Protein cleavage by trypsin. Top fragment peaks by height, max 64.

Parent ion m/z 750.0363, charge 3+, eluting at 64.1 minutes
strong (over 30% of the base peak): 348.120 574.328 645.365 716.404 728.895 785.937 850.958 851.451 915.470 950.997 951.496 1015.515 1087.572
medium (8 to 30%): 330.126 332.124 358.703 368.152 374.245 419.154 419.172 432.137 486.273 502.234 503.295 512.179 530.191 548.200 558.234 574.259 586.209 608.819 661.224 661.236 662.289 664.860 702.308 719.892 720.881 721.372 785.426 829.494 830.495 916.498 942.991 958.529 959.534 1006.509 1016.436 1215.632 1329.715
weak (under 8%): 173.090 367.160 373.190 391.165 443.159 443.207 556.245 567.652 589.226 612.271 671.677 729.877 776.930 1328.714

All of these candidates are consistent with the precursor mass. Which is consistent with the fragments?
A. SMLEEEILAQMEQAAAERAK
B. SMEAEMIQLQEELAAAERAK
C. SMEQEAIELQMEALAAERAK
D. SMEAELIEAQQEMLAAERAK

B. b and y ions with a match: 7 for A, 21 for B, 9 for C and 11 for D.

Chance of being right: 0.99
Peaks accounted for: 1015.515 [y18++], 951.496 [y17++ 13C], 950.997 [y17++], 728.895 [y13++], 574.328 [y5], 915.470 [y16++], 716.404 [y7], 645.365 [y6], 348.120 [b3], 850.958 [y15++], 1087.572 [y10], 1215.632 [y11], 664.860 [y12++], 419.154 [b4], 330.126 [int. EAE], 1006.509 [y18-H2O++], 829.494 [y8], 785.426 [y14++], 530.191 [b5-H2O], 332.124 [int. MEA], 548.200 [b5], 719.892 [y13-H2O++], 503.295 [y4], 661.236 [b6-H2O], 959.534 [y9 13C], 1016.436 [b9-NH3], 958.529 [y9], 486.273 [y4-NH3], 1329.715 [y12 13C], 502.234 [int. EMIQ], 358.703 [y7++], 374.245 [y3], 1328.714 [y12], 776.930 [y14-NH3++], 373.190 [int. MIQ], 391.165 [a4]